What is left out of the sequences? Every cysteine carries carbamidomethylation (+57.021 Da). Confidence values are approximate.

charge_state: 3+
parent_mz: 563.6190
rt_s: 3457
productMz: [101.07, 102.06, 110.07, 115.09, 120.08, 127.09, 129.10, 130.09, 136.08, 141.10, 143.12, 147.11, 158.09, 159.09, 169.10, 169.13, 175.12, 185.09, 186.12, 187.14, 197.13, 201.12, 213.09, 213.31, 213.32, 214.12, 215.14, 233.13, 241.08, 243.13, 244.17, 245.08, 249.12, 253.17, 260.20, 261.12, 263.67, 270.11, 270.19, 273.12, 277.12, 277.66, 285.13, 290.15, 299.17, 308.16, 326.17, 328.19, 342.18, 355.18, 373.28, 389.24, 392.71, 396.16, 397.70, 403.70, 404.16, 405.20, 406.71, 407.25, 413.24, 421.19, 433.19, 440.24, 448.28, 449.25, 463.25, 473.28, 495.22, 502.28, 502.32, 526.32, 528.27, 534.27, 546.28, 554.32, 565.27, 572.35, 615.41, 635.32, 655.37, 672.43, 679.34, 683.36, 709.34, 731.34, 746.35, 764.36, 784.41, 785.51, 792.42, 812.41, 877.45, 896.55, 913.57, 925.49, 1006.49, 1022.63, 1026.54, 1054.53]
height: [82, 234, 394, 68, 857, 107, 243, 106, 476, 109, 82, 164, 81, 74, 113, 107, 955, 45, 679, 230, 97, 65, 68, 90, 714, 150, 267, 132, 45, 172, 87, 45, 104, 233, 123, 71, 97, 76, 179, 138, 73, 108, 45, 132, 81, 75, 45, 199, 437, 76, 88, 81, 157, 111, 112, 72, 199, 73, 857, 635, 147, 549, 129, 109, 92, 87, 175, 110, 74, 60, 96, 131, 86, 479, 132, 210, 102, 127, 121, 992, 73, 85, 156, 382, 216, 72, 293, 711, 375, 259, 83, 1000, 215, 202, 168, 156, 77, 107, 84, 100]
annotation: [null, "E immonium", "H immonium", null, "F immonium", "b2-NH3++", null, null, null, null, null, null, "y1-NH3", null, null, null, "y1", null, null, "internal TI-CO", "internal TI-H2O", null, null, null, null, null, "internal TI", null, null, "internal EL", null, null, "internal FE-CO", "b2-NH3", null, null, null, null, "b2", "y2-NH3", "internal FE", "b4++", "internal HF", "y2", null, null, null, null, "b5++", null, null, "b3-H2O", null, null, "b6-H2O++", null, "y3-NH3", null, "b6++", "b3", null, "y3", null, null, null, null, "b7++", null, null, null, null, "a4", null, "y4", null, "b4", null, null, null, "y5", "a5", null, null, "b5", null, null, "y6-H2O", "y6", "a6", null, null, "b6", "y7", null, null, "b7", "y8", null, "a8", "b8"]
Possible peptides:
- LRHFEELETIMDR (prob. 99%)
Modifications: none | Elemental formula: C73H117N21O23S | Bond coverage: 11 of 12 | Neutral mass: 1687.835 Da | Residues the ladder does not order: L1-R2

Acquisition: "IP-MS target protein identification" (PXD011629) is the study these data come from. The sample: material: SDS-PAGE gel band of immunoprecipitate; treatment: immunoprecipitation with monoclonal antibody; extract: antibody pull-down, in-gel digest. The digest was prepared with trypsin. Method used for fragmentation: HCD.